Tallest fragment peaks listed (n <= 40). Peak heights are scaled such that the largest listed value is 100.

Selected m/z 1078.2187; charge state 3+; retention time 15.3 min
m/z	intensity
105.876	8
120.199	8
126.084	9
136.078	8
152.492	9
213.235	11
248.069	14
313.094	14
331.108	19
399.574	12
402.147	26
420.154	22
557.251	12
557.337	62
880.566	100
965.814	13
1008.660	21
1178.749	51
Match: C[+57.0215]STAITNSLQTMQQDM[+15.9949]IDGLKPLLPVSVR (0.30); alternatively C[+57.0215]STAITNSLQTM[+15.9949]QQDMIDGLKPLLPVSVR (0.25)
Annotation under the best match:
557.337	y5
880.566	y8
1008.660	y9
1178.749	y11
248.069	b2
420.154	b4
331.108	b3-H2O
402.147	b4-H2O

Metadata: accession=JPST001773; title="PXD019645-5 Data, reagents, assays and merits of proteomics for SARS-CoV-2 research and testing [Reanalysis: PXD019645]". For digestion, trypsin was used. Source instrument: Orbitrap Fusion Lumos.